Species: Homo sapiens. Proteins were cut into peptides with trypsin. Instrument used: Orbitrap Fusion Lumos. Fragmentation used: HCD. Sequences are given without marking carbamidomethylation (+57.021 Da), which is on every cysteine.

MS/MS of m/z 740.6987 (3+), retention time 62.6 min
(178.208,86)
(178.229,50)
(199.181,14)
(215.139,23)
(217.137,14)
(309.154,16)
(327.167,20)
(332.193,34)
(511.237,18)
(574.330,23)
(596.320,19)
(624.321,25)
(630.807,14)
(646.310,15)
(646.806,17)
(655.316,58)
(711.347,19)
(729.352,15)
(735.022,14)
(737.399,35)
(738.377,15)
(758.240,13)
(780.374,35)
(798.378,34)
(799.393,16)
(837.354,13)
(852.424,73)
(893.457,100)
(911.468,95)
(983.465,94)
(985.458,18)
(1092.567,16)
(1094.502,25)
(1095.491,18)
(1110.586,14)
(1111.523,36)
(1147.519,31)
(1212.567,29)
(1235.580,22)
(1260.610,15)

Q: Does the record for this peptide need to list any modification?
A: Yes. The peptide carries the following: a diglycine remnant of ubiquitin on K15.

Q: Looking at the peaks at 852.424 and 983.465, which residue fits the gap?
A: Gap: 131.041 | Match: methionine (M) | Residue mass: 131.040

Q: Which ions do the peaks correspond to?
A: 332.193 = y3, 574.330 = y4, 737.399 = y5, 852.424 = y6, 983.465 = y7, 1111.523 = y8, 1212.567 = y9, 655.316 = y10++, 511.237 = b4, 624.321 = b5, 711.347 = b6, 798.378 = b7, 911.468 = b8, 1094.502 = y8-NH3, 646.310 = y10-H2O++, 646.806 = y10-NH3++, 780.374 = b7-H2O, 893.457 = b8-H2O, 217.137 = a2, 596.320 = a5, 735.022 = precursor-NH3+++, 309.154 = internal-PTQ-H2O, 327.167 = internal-PTQ

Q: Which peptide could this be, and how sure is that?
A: MLEHLSSLPTQMDYK(+114.04)GQK
Probability: 99%

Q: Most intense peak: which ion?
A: m/z 893.457 corresponds to b8-H2O, i.e. the first 8 residues (MLEHLSSL), charge 1+ after loss of water.

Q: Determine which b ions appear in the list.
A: b4, b5, b6, b7 and b8.